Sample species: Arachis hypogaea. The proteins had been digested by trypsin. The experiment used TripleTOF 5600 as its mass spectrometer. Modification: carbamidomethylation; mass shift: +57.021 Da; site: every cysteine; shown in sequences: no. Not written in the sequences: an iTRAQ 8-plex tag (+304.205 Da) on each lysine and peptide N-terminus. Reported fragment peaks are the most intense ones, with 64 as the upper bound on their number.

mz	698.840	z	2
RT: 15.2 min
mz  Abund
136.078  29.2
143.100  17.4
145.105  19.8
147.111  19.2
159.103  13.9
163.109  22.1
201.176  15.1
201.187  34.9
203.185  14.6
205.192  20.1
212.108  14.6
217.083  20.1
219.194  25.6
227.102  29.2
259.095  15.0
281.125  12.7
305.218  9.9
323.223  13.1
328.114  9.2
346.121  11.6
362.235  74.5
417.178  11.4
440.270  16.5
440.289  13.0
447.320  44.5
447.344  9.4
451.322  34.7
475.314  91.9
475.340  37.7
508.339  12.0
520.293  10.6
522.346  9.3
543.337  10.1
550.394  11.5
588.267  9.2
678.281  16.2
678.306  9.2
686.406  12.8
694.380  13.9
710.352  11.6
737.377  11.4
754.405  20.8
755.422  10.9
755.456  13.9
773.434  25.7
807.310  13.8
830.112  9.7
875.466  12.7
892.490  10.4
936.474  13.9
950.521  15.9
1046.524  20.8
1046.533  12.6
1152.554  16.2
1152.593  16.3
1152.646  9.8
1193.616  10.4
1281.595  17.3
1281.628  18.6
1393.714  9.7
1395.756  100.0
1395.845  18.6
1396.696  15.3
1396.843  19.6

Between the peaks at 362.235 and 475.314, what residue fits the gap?
The two peaks differ by 113.079; this matches leucine or isoleucine (L/I), residue mass 113.084.

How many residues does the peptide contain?
It contains 10 residues.

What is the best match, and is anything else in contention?
GIPNSYTDEP, firm

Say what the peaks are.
{"imm(Y)": 136.078, "y2-H2O": 227.102, "internal TDE-H2O": 328.114, "internal TDE": 346.121, "b1": 362.235, "a2": 447.320, "b2": 475.314, "b4": 686.406, "b5-H2O": 755.422, "b5": 773.434, "y7-H2O": 807.310, "b8": 1152.593, "b9": 1281.628}

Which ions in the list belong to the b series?
b1, b2, b4, b5, b8 and b9.